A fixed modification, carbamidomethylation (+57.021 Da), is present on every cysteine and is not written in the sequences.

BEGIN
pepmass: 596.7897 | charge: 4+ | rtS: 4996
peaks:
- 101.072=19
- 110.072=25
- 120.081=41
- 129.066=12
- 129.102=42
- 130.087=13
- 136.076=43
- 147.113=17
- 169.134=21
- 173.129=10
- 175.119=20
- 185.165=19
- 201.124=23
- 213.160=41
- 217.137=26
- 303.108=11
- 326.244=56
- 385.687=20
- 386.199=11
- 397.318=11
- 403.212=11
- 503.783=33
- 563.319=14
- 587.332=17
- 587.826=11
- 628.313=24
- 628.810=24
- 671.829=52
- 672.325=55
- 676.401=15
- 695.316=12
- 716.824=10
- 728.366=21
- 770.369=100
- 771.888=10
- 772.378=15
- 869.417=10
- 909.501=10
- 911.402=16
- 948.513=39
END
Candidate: NLHQSN(deam)FSLSGAQIDDNNPRR [about even] or N(deam)LHQSNFSLSGAQIDDNNPRR [less likely] or NLHQ(deam)SNFSLSGAQIDDNNPRR [less likely]
The doubt is over which residue is modified.
Protein match: Dihydropyrimidinase-related protein 1 (CRMP1, Q14194)
Position in protein: 533-553
Organism: Homo sapiens
Neutral mass: 2383.130 Da
Assignments for the leading candidate: imm. Q = 101.07 | imm. H = 110.07 | imm. F = 120.08 | y1 = 175.12 | y6++ = 386.20 | y11++ = 628.31 | y11++ isotope = 628.81 | y12++ = 671.83 | y12++ isotope = 672.33 | b6 = 695.32 | y13++ = 728.37 | y14++ = 771.89 | b8-H2O = 911.40

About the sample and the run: The sample analysed here came from Homo sapiens. Sample details: material: brain tissue; clinical group: idiopathic Parkinson's disease. The digest was prepared with trypsin. Run on Q Exactive HF, fragmented with HCD.